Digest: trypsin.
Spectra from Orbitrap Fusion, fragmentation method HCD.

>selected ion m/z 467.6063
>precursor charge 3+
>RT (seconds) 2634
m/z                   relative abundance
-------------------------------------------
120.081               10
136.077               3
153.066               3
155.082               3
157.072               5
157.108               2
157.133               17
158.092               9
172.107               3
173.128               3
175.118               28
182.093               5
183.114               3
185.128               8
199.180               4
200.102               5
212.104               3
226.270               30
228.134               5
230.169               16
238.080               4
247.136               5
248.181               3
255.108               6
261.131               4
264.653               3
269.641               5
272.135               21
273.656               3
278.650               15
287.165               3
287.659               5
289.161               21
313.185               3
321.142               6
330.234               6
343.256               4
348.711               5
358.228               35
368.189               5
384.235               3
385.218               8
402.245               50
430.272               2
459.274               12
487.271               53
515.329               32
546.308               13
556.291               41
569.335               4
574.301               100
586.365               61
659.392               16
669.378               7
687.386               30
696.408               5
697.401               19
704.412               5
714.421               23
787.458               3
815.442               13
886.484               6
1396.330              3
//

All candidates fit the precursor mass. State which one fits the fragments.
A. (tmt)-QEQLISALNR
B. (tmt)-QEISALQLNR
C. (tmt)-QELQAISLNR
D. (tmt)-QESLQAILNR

The peptide is (tmt)-QESLQAILNR (D).

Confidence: 0.99
Fragment ions:
y1+: 175.118
y2+: 289.161
y3+: 402.245
y4+: 515.329
y5+: 586.365
y6+: 714.421
b1+: 358.228
b2+: 487.271
b3+: 574.301
b4+: 687.386
b5+: 815.442
b6+: 886.484
y1-H2O+: 157.108
y1-NH3+: 158.092
y2-NH3+: 272.135
y3-H2O+: 384.235
y3-NH3+: 385.218
y5-NH3+: 569.335
y6-NH3+: 697.401
b3-H2O+: 556.291
b4-H2O+: 669.378
a1+: 330.234
a2+: 459.274
a3+: 546.308
a4+: 659.392
internal AI-CO: 157.133
internal QA-CO: 172.107
internal AI: 185.128
internal QA: 200.102
internal LN: 228.134
internal LQA: 313.185
cleaved tag: 230.169